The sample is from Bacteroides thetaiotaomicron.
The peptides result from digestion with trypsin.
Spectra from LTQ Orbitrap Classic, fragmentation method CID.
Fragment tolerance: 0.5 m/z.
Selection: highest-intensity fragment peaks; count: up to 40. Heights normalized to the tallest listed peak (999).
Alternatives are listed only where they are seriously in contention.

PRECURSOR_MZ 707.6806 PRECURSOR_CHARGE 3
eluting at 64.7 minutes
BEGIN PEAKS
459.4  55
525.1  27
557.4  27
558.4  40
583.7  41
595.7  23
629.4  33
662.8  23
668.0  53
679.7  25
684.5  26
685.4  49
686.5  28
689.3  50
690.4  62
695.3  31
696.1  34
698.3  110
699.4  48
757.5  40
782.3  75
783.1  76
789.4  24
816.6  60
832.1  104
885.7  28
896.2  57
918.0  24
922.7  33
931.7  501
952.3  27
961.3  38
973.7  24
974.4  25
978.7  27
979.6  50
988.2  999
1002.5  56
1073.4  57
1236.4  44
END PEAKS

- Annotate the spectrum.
  459.4 = y4 | 558.4 = y5 | 629.4 = y6 | 757.5 = y7 | 885.7 = y8 | 525.1 = y9^2 | 783.1 = y14^2 | 557.4 = b5 | 685.4 = b6 | 1002.5 = b9 | 832.1 = b15^2 | 931.7 = b17^2 | 988.2 = b18^2 | 686.5 = b6 isotope

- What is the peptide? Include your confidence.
  AEEQVQDMAAYQQAVQALK
Reliability: 99%

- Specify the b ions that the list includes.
  b5, b6, b9, b15, b17 and b18.

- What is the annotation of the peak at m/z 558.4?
  The signal at m/z 558.4 corresponds to y5, namely the last 5 residues (VQALK), charge 1+.

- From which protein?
  DUF4251 domain-containing protein (BatF92_14120, A0A0P0FC02), residues 46 to 64.

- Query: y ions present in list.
  y4, y5, y6, y7, y8, y9 and y14.